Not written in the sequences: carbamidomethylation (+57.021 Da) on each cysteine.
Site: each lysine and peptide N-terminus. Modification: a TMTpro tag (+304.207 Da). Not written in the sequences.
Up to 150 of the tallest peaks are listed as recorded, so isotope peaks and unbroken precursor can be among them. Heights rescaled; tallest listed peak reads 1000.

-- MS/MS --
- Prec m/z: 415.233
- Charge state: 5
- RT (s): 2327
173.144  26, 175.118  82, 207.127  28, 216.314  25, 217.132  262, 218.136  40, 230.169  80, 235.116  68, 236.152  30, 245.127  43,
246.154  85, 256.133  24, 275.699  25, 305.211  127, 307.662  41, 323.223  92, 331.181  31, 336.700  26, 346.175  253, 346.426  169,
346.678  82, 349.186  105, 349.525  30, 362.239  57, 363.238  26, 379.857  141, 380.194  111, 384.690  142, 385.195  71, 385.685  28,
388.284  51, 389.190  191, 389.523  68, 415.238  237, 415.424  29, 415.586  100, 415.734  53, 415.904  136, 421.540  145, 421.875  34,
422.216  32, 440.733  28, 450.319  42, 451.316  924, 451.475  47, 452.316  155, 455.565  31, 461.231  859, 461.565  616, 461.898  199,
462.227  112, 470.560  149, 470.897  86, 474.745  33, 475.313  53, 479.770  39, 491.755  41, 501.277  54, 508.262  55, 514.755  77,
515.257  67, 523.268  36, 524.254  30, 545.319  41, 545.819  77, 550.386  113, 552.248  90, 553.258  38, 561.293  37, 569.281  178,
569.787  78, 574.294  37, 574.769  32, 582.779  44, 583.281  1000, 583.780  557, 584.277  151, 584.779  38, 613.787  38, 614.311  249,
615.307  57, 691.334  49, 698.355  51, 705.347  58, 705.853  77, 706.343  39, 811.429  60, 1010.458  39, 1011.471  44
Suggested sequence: GHDEREHPFLVK (confidence 99%)
Modified residues: only the fixed ones
Chemical formula: C81[13C]14H148N22[15N]4O25
Share of listed intensity explained: 49%
Cleavages seen: 8 of 11
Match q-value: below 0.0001
Peak labels:
internal PF-28	217.132
internal PF-28 isotope	218.136
internal HP	235.116
internal PF	245.127
y2^2+	275.699
intact tag	305.211
b3^2+	307.662
b1	362.239
b7^3+	389.190
b7^3+ isotope	389.523
b8^3+	421.540
b8^3+ isotope	421.875
y1	451.316
y1 isotope	452.316
b9^3+	470.560
b9^3+ isotope	470.897
b10^3+	508.262
b6^2+	514.755
b6^2+ isotope	515.257
y2	550.386
internal EREH	552.248
b7-17^2+	574.769
b7^2+	583.281
b7^2+ isotope	583.780
b7^2+ 2nd isotope	584.277
b7^2+ 3rd isotope	584.779
b3	614.311
b9^2+	705.347
b9^2+ isotope	705.853
b11^2+	811.429
b6-17	1011.471

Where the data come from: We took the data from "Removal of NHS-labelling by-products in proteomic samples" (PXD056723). Species listed for the study: Homo sapiens and Bos taurus. Sample conditions: strain: Expi293; material: cell line tryptic peptides; treatment: Tris quench. Peptides were produced with trypsin as the protease. Spectra from Orbitrap Ascend, fragmentation method HCD.